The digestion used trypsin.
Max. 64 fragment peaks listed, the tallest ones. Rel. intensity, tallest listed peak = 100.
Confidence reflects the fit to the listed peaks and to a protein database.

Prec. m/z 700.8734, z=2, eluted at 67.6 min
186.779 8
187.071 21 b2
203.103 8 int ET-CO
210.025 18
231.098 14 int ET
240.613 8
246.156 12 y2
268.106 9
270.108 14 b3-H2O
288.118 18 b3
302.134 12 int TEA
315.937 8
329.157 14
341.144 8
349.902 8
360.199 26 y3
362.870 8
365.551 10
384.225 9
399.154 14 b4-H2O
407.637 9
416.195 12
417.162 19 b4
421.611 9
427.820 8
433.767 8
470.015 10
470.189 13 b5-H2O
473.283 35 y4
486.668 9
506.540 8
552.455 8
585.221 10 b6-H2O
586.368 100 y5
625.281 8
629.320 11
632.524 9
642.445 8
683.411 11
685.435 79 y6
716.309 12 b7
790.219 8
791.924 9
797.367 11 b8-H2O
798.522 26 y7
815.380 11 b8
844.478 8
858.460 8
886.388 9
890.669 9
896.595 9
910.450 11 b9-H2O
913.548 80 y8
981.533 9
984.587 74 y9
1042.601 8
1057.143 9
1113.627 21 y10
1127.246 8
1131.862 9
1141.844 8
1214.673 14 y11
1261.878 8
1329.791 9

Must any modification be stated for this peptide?
No modification to report.

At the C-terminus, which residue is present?
Arginine, symbol R.

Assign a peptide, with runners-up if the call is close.
GETEADLVLLNAR
How sure: almost certain, 99%
Also possible: none

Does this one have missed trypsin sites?
Missed sites: 0.

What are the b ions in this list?
b2, b3, b4, b7 and b8.